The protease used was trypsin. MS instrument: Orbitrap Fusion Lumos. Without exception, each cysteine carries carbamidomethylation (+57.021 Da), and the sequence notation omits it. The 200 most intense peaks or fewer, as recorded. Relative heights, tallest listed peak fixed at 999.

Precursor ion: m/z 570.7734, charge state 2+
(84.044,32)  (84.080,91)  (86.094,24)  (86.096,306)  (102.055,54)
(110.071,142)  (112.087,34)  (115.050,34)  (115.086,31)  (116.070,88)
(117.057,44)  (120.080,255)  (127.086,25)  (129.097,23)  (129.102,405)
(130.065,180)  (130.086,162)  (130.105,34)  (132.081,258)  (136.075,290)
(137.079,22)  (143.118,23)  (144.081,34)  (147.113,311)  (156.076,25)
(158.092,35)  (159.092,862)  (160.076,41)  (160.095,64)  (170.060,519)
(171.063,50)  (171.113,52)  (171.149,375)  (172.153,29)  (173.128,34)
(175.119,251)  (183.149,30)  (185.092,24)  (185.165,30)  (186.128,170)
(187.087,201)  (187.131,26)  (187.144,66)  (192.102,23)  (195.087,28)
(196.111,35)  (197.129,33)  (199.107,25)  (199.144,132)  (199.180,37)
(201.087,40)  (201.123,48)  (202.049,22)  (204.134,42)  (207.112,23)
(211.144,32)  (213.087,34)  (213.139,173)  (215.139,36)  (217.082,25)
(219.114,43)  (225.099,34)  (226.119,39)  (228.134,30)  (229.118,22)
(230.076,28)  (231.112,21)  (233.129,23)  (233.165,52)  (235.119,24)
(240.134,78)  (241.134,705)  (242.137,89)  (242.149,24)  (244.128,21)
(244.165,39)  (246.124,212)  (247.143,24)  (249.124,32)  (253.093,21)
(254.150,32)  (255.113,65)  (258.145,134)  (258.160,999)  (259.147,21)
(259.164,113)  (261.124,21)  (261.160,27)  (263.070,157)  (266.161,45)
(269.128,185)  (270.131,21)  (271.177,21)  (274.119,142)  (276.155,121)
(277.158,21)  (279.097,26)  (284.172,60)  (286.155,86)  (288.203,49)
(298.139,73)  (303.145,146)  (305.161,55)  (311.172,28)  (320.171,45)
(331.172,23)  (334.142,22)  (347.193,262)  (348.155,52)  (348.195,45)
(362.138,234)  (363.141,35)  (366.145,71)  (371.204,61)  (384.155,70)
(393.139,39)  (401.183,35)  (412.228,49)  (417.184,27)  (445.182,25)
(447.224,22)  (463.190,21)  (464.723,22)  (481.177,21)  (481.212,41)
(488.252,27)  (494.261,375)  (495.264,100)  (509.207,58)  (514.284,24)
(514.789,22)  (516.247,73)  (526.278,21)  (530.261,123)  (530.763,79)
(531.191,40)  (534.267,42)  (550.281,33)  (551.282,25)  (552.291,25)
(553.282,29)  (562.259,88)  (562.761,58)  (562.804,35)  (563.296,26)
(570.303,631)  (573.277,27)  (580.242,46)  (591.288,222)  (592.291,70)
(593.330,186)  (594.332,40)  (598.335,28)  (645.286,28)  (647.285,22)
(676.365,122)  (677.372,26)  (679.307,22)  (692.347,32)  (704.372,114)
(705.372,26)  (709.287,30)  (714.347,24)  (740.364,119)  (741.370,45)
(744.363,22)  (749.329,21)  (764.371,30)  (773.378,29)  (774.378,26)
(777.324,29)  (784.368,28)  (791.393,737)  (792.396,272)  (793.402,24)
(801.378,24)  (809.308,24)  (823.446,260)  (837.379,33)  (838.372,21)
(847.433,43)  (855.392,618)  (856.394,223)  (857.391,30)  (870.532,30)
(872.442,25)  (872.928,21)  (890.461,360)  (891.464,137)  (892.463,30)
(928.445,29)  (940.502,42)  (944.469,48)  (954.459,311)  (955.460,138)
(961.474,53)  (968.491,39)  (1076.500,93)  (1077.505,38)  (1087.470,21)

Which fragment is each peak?
147.11 -> y1 +K | 276.16 -> y2 +E | 347.19 -> y3 +A | 494.26 -> y4 +F | 593.33 -> y5 +V | 740.36 -> y6 +M(+15.99) | 855.39 -> y7 +D | 954.46 -> y8 +V | 286.16 -> b2 +WV | 401.18 -> b3 +D | 647.29 -> b5 +M(+15.99)V | 129.10 -> y1-H2O | 130.09 -> y1-NH3 | 258.15 -> y2-H2O | 676.37 -> y6-CH4SO | 791.39 -> y7-CH4SO | 837.38 -> y7-H2O | 838.37 -> y7-NH3 | 890.46 -> y8-CH4SO | 258.16 -> a2 | 562.26 -> parent-NH3²⁺ | 348.16 -> internal FAE | 362.14 -> internal VDM(+15.99) | 447.22 -> internal VFAE | 509.21 -> internal DM(+15.99)VF | 84.04 -> imm E-H2O | 84.08 -> imm K-NH3 | 102.06 -> imm E | 120.08 -> imm F | 159.09 -> imm W | 130.11 -> y1-H2O 13C | 160.10 -> imm W 13C | 259.15 -> y2-H2O 13C | 259.16 -> a2 13C | 277.16 -> y2 13C | 348.20 -> y3 13C | 363.14 -> internal VDM(+15.99) 13C | 495.26 -> y4 13C | 562.76 -> parent-NH3²⁺ 13C | 594.33 -> y5 13C | 677.37 -> y6-CH4SO 13C | 741.37 -> y6 13C | 792.40 -> y7-CH4SO 13C | 793.40 -> y7-CH4SO 13C2 | 856.39 -> y7 13C | 857.39 -> y7 13C2 | 891.46 -> y8-CH4SO 13C | 892.46 -> y8-CH4SO 13C2 | 955.46 -> y8 13C

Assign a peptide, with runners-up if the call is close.
WVDM(+15.99)VFAEK (confidence 0.99)

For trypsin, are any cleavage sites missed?
No.

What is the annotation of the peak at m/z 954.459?
m/z 954.459: y8, the last 8 residues (VDMVFAEK), charge 1+.

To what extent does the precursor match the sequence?
Theoretical m/z 570.7733; mass error +0.1 ppm.

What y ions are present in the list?
y1, y2, y3, y4, y5, y6, y7 and y8.